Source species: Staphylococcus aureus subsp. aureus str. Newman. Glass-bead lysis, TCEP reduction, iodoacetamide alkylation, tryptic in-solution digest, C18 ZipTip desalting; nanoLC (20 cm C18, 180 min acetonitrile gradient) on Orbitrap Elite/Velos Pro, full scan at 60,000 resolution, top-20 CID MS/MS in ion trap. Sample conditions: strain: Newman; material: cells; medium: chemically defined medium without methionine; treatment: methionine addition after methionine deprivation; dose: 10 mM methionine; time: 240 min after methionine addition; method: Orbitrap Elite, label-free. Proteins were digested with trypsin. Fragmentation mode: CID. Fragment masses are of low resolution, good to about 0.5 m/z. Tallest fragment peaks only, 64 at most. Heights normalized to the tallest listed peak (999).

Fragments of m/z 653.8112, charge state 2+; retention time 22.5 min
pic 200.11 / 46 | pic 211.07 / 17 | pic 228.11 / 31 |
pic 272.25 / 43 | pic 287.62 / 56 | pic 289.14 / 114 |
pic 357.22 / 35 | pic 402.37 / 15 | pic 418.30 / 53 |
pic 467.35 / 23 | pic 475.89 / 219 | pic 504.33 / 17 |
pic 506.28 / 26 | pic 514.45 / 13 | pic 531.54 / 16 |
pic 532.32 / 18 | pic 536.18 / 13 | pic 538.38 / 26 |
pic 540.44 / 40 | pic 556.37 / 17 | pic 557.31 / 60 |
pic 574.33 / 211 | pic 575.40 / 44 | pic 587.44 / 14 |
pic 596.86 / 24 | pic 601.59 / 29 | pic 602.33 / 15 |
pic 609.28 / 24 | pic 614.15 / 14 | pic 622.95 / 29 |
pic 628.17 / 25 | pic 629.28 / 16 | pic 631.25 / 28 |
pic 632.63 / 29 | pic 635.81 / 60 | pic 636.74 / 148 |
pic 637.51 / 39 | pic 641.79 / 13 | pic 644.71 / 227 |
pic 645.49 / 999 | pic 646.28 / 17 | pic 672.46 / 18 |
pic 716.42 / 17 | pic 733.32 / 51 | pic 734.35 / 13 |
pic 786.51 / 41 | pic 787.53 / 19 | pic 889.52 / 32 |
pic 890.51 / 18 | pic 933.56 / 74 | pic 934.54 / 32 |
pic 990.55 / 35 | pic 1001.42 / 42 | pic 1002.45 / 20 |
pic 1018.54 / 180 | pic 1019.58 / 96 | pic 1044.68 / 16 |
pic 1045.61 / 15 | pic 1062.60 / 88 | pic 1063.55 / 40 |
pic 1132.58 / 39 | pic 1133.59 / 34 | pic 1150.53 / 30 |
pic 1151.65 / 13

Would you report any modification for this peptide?
None to report.

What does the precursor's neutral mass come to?
That works out to 1305.608 Da: (m/z − 1.00728) × 2.

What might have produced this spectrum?
  NIEFNDRENR (99%)

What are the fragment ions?
y2 at 289.14; y3 at 418.30; y4 at 574.33; y7++ at 475.89; y8++ at 540.44; y9++ at 596.86; b2 at 228.11; b3 at 357.22; b6 at 733.32; b7 at 889.52; b8 at 1018.54; b9 at 1132.58; y2-NH3 at 272.25; y4-NH3 at 557.31; y7-NH3 at 933.56; y8-NH3 at 1062.60; b8-NH3 at 1001.42; a2 at 200.11; a8 at 990.55; precursor-H2O++ at 644.71; y4 iso1 at 575.40; b6 iso1 at 734.35; b7 iso1 at 890.51; y7-NH3 iso1 at 934.54; b8-NH3 iso1 at 1002.45; b8 iso1 at 1019.58; y8-NH3 iso1 at 1063.55; b9 iso1 at 1133.59

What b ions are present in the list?
b2, b3, b6, b7, b8 and b9.

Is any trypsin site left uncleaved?
Number missed: 1, directly after R7.

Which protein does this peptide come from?
Uncharacterized protein (NWMN_0272, A0A0H3K6Q0), residues 36 to 45.